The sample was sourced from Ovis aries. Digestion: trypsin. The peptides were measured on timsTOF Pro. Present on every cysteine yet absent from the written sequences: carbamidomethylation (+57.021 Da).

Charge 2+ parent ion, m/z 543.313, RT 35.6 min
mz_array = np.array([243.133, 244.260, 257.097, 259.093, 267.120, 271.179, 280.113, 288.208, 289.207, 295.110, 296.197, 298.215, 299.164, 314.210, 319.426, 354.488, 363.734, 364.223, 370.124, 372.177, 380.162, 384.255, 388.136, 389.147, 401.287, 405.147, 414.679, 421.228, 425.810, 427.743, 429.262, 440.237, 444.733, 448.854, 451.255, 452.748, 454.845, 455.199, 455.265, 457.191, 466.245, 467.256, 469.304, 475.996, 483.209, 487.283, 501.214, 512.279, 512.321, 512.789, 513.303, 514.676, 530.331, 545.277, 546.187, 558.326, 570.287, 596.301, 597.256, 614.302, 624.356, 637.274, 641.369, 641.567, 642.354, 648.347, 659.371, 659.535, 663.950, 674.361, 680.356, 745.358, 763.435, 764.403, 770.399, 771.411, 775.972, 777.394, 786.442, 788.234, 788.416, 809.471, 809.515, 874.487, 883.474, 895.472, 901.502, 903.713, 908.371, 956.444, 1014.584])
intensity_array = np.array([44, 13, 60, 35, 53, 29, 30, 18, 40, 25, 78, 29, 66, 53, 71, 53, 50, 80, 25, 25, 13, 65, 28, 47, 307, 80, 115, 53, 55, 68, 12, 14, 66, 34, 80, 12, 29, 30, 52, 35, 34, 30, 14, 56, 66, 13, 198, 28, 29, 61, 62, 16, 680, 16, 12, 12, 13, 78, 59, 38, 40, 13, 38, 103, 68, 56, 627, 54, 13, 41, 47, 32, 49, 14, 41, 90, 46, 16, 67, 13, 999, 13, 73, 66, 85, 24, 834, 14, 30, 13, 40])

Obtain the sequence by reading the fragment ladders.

In neutral form, the 2+ precursor at m/z 543.313 has a mass of 1084.611 Da.

y ladder (C-terminus first), start = water + proton (19.018):
y2 288.208: +269.190 = a gap that may be L/I + R (this step gives no order)
y3 401.287: +113.079 = L/I
y4 530.331: +129.044 = E
y5 659.371: +129.040 = E
y6 788.416: +129.045 = E
y7 901.502: +113.086 = L/I
y8 1014.584: +113.082 = L/I
MH+ exceeds the last y ion by 71.03, corresponding to A

The steps fix ALLEEEL[269.190], where a mass stands for residues that they leave open. Any L could be I.

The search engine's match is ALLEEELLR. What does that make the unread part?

269.190: LR, 269.185 by calculation
The whole peptide comes to 1084.613 Da, against 1084.611 measured.

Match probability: 0.99
Fragment matches:
288.208: y2 +LR
401.287: y3 +L
530.331: y4 +E
659.371: y5 +E
788.416: y6 +E
901.502: y7 +L
451.255: y7^2+
1014.584: y8 +L
298.215: b3 +ALL
271.179: y2-NH3
512.321: y4-H2O
513.303: y4-NH3
641.369: y5-H2O
642.354: y5-NH3
770.399: y6-H2O
243.133: int. LE
259.093: int. EE
370.124: int. EEE-H2O
372.177: int. LEE
388.136: int. EEE